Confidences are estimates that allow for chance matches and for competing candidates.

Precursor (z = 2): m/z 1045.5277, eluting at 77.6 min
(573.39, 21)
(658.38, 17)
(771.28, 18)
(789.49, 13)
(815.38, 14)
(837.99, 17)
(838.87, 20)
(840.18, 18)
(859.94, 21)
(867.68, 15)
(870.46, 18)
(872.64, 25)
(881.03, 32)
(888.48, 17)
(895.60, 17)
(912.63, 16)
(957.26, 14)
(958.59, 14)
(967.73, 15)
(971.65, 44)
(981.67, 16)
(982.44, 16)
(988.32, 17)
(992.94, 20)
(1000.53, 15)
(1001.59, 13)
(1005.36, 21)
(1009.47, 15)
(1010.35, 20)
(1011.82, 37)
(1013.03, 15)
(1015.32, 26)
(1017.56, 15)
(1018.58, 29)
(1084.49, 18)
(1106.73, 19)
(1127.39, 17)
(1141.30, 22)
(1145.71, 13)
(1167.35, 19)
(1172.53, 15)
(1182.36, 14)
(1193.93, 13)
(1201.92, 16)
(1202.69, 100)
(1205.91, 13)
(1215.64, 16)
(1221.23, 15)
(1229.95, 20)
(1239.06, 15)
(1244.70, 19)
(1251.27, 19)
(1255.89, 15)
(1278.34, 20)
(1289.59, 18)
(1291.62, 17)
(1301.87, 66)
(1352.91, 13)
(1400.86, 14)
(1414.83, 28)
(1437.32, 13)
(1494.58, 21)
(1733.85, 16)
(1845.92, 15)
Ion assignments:
y5	573.39
b7-H2O	771.28
b8-H2O	870.46
y8 or y16++	872.64
b8	888.48
y9	971.65
y11	1202.69
y12	1301.87
y13	1414.83
Sequences that fit:
1) EC[Carbamidomethyl]GAEELVC[Carbamidomethyl]AVEAVISLLK: 0.90
Modifications: carbamidomethylation on C2 and carbamidomethylation on C9; Share of listed intensity explained: 26%; Bond coverage: 5 of 18; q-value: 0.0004; Order taken from the database: E1-E6, C9-A10, V11-V14, I15-K19

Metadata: Organisms in this study: Mus musculus and Rattus norvegicus. The sample: material: brain membrane fraction; genotype: NRX3 knockout; treatment: affinity purification with anti-NRX3; method: Orbitrap Elite, CID top10. The enzyme used for digestion was trypsin. The fragmentation method was CID. Fragment m/z values are accurate only to about 0.5.